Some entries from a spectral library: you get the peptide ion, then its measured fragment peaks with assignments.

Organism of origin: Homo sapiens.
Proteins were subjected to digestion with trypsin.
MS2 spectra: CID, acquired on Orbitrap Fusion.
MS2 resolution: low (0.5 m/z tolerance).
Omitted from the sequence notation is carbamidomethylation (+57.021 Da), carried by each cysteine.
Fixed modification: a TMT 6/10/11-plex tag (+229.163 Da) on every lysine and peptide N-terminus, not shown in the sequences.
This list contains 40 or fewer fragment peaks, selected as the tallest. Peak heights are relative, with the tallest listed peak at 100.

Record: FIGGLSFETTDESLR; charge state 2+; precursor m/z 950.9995
* 377.31	50 b_1+
* 490.27	35 b_2+
* 504.22	91 y_4+
* 505.20	29 y_4+ iso1
* 604.27	24 b_4+
* 717.40	42 b_5+
* 757.72	27
* 804.39	43 b_6+
* 805.50	23 b_6+ iso1
* 821.34	46 y_7+
* 822.36	53
* 823.45	40
* 871.45	29
* 893.56	23
* 906.50	31
* 911.57	38
* 915.31	30
* 919.46	97
* 920.76	24
* 924.55	28
* 929.44	44
* 930.36	67
* 931.49	31
* 933.53	100 b_7-H2O+
* 934.60	24 b_7-H2O+ iso1
* 936.18	32
* 942.48	81
* 1080.47	38 b_8+
* 1081.59	37
* 1184.49	25 y_10+
* 1185.47	37
* 1355.61	27
* 1397.74	33 b_11+
* 1398.72	92
* 1411.69	42 y_13+
* 1412.71	67
* 1524.99	29
* 1525.88	53
* 1527.81	26
* 1743.93	33
Posterior probability: 99%